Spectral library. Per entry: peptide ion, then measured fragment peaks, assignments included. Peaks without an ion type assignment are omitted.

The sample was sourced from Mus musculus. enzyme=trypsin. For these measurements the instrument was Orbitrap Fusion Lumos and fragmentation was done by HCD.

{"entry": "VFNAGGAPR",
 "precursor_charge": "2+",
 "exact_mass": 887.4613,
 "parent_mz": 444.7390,
 "mz": [120.081,158.092,175.120,219.150,247.144,255.145,272.170,361.189,400.232,457.254,528.291,625.307,642.335,772.381,789.406],
 "I": [86,16,48,50,18,12,6,7,12,52,41,16,100,12,16],
 "ion": ["Imm-F","y1-NH3+","y1+","a2+","b2+","y2-NH3+","y2+","b3+","y4+","y5+","y6+","y7-NH3+","y7+","y8-NH3+","y8+"]}
Assignment confidence: 0.99

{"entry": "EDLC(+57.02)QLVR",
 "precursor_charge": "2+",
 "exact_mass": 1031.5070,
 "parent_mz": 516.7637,
 "mz": [133.042,175.121,217.082,227.066,245.077,274.123,274.189,289.097,329.672,338.184,340.152,386.213,387.274,394.728,498.306,500.184,658.339,675.363,741.333,788.449,903.473],
 "I": [19,44,11,17,24,8,38,10,11,31,8,8,34,11,13,12,12,100,9,37,15],
 "ion": ["Imm-C(cam)","y1+","a2+","b2-H2O+","b2+","internal LC(+57.02)","y2+","internal C(+57.02)Q","y5-NH3++","y5++","b3-H2O+","y6-NH3++","y3+","y6++","y4-NH3+","b4-H2O+","y5-NH3+","y5+","b6-H2O+","y6+","y7+"]}
Assignment confidence: 0.99